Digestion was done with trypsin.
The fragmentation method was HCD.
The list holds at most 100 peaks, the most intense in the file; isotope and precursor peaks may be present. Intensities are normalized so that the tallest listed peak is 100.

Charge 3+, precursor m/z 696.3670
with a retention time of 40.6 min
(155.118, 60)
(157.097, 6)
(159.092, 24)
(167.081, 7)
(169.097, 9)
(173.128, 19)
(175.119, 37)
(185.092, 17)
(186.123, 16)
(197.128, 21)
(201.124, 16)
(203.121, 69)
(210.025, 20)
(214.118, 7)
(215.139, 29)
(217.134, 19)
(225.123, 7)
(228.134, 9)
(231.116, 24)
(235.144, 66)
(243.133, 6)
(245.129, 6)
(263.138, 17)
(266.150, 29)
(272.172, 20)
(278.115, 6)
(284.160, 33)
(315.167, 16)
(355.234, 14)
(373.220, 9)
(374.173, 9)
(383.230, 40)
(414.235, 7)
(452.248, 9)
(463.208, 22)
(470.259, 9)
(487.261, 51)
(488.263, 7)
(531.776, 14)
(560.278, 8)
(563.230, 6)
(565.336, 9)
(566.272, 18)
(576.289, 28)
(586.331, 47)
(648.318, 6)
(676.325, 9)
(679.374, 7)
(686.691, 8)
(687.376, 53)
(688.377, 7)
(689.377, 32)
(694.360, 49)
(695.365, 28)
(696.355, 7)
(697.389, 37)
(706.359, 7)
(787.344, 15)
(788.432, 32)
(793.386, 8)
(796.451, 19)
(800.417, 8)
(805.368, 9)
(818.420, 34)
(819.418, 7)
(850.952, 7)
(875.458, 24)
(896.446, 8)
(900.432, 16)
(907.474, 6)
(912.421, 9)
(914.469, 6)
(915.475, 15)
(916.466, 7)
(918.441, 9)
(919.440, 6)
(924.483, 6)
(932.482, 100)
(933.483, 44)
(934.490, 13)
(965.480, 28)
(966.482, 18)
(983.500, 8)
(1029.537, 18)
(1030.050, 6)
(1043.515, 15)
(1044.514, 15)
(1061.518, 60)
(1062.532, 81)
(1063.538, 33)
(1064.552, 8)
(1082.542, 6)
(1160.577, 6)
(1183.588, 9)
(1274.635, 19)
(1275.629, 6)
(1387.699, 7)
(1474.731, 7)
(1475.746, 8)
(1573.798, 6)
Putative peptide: VMPSVVSINVEGSTTVNTPR
Certainty: 99%
Lower-ranked matches: none in contention
Modifications: none
Calculated mass: 2086.0729 Da
Mass error: +3.0 ppm
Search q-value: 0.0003
Peak annotations: y1 = 175.119; y2 = 272.172; y3 = 373.220; y4 = 487.261; y5 = 586.331; y6 = 687.376; y7 = 788.432; y8 = 875.458; y9 = 932.482; y10 = 1061.518; y11 = 1160.577; y12 = 1274.635; y13 = 1387.699; y13 2+ = 694.360; y14 = 1474.731; y15 = 1573.798; b2 = 231.116; y9-H2O = 914.469; y10-H2O = 1043.515; a2 = 203.121; PSV-H2O internal = 266.150; PSV internal = 284.160; SIN internal = 315.167; PSVV internal = 383.230; VSIN internal = 414.235; PSVVS internal = 470.259; y4 M+1 = 488.263; y6 M+1 = 688.377; y9 M+1 = 933.483; y9 M+2 = 934.490; y10-H2O M+1 = 1044.514; y12 M+1 = 1275.629; y14 M+1 = 1475.746